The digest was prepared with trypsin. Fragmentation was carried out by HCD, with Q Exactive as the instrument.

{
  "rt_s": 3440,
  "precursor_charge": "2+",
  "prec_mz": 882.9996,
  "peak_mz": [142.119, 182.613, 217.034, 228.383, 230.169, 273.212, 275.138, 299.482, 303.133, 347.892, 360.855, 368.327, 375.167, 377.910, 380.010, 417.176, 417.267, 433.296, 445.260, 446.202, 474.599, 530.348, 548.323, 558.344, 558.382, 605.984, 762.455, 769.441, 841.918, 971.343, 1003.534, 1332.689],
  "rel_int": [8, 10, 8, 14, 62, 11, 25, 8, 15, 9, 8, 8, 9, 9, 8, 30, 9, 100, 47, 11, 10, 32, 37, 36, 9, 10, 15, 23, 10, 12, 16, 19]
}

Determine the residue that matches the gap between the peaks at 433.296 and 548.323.
The two peaks differ by 115.027; this matches asparagine (N) with deamidation, residue mass 115.027.

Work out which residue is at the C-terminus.
It is lysine (K).

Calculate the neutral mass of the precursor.
1763.985 Da; that is (m/z − 1.00728) times 2.

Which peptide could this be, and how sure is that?
[TMT6plex]-AGSLPNYATIN[Deamidated]GK[TMT6plex] 0.99

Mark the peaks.
230.17 [whole tag] | 273.21 [a1+] | 375.17 [int PNY] | 417.27 [a3+] | 433.30 [y2+] | 445.26 [b3+] | 446.20 [int PNYA] | 530.35 [a4+] | 548.32 [y3+] | 558.34 [b4+] | 762.46 [y5+] | 769.44 [b6+] | 1003.53 [b8+] | 1332.69 [b11+]

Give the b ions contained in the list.
b3, b4, b6, b8 and b11.

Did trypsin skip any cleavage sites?
No site was missed.